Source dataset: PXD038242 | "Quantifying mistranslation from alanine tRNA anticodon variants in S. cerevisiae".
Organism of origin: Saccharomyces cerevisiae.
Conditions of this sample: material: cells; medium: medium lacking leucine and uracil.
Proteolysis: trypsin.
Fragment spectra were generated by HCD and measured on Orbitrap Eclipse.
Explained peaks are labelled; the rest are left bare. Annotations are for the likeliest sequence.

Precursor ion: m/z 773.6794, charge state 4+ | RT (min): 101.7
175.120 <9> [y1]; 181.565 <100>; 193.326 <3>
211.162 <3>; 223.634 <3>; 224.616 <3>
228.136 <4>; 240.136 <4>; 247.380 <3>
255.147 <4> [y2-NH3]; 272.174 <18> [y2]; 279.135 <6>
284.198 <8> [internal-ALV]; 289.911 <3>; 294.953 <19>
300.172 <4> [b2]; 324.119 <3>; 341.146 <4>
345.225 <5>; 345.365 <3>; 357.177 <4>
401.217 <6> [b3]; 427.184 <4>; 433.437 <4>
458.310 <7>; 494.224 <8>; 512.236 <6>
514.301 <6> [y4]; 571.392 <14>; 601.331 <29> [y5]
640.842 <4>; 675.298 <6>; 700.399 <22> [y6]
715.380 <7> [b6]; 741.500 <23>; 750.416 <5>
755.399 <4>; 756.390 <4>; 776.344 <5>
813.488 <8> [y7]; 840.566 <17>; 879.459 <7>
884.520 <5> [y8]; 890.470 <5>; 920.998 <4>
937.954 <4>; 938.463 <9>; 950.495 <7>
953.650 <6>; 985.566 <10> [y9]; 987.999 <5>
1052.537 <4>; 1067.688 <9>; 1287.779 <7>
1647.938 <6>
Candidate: WITQVSPEAK[Acetyl]NQIK[Acetyl]TNALTALVSIEPR
How sure: low
Observed mass: 3090.688 Da